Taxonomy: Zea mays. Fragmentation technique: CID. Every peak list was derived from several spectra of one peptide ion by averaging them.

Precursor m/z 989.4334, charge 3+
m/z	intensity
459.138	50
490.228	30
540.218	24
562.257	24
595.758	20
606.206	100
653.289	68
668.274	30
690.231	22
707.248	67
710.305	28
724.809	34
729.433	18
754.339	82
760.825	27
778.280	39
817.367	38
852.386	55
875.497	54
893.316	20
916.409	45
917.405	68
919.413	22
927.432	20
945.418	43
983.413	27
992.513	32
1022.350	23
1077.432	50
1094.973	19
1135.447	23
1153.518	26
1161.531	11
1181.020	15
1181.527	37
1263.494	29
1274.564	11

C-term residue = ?
The residue is arginine (R).

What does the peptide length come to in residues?
Its length is 26 residues.

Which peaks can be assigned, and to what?
b4: 459.138
y5: 490.228
y10++: 595.758
b5: 606.206
y6: 653.289
b6-NH3: 690.231
b6: 707.248
y7: 754.339
b7: 778.280
y15++: 852.386
b8: 893.316
y16++: 916.409
y8: 917.405
precursor-H2O+++: 983.413
b9: 1022.350
y9: 1077.432
y19++: 1094.973
b10: 1135.447
y21++: 1181.020
y21++ isotope: 1181.527
b11: 1263.494

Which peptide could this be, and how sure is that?
DDNNFTADELQALTNNLC[+57.0215]YTYSGGNR
Certainty: confident, 99%